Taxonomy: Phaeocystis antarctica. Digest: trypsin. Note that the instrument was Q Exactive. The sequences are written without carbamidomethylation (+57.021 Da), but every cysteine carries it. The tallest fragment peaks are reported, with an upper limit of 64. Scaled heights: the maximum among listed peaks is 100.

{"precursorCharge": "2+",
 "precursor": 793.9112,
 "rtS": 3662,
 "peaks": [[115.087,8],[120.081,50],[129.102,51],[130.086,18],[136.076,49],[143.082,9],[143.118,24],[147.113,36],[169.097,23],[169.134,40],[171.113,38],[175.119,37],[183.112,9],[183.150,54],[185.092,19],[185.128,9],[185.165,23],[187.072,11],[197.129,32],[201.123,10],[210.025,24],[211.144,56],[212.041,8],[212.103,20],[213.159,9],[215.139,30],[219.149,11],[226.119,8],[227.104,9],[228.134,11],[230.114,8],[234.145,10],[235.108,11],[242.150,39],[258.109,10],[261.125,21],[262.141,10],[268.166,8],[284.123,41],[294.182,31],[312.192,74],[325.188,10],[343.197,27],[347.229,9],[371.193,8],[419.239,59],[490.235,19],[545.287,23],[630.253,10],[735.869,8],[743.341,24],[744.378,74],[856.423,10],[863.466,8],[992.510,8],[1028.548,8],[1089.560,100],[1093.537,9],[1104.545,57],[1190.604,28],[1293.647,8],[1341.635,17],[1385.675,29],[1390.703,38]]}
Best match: DAPLTPETCAALLSK [99%]
Error: +3.6 ppm
Intensity explained: 22%
Taxon: Phaeocystis antarctica
Measured neutral mass: 1585.808 Da
Stretches of unproven order: D1-A2, T8-L12
Annotated peaks:
  147.113 y1
  234.145 y2
  347.229 y3
  863.466 y8
  992.510 y9
  1089.560 y10
  545.287 y10^2+
  1190.604 y11
  187.072 b2
  284.123 b3
  129.102 y1-18
  130.086 y1-17